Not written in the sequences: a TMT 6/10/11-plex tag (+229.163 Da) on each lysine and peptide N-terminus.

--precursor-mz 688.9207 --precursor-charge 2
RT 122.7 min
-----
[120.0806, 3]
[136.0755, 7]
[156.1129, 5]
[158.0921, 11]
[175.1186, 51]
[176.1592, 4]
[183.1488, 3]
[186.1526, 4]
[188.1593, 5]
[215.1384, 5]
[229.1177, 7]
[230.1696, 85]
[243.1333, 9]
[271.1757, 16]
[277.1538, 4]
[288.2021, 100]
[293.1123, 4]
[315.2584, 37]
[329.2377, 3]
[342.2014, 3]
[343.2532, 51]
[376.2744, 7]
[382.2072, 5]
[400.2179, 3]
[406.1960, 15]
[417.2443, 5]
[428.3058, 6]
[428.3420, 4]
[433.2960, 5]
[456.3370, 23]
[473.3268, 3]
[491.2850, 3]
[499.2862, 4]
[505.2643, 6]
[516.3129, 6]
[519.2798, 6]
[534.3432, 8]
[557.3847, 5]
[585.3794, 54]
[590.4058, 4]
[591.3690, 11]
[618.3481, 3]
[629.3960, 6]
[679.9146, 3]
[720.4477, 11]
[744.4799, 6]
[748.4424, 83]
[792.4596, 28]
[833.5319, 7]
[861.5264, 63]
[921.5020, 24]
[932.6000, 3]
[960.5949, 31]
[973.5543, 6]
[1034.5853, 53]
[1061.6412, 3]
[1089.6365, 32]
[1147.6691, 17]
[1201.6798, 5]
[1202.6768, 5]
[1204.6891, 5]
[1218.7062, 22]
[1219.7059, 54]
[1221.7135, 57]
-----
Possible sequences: {"IIEYIVEIR": 0.99}
Calculated mass: 1375.8278 Da | Matched intensity: 77% | Bond coverage: 8 of 8 | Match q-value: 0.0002 | Protein: Titin (sls, Q9I7U4) | Position in protein: 17790-17798 | Protein's organism: Drosophila melanogaster | Measured neutral mass: 1375.827 Da | Order taken from the database: none
Peak identities: 136.0755 imm. Y | 158.0921 y1-17 | 175.1186 y1 | 215.1384 internal IE-28 | 229.1177 internal VE | 230.1696 cleaved tag | 243.1333 internal IE | 271.1757 y2-17 | 277.1538 internal YI | 288.2021 y2 | 293.1123 internal EY | 315.2584 a1 | 342.2014 internal IVE | 343.2532 b1 | 400.2179 y3-17 | 406.1960 internal IEY | 417.2443 y3 | 428.3420 a2 | 456.3370 b2 | 499.2862 y4-17 | 505.2643 internal EYIV | 516.3129 y4 | 519.2798 internal IEYI | 557.3847 a3 | 585.3794 b3 | 629.3960 y5 | 679.9146 parent-18(2+) | 720.4477 a4 | 748.4424 b4 | 792.4596 y6 | 833.5319 a5 | 861.5264 b5 | 921.5020 y7 | 932.6000 a6 | 960.5949 b6 | 1034.5853 y8 | 1061.6412 a7 | 1089.6365 b7

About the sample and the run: This sample is of Drosophila melanogaster origin. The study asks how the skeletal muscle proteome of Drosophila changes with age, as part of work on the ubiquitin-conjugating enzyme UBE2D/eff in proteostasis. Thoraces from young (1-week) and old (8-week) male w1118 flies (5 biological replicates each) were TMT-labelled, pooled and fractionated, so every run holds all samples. Recorded for this sample: run type: fraction series; strain: w1118; material: thorax (skeletal muscle), male; mixed conditions: age 1 week and 8 weeks; fraction: 2. For digestion, trypsin was used. Instrument = Orbitrap Fusion; fragmentation = HCD.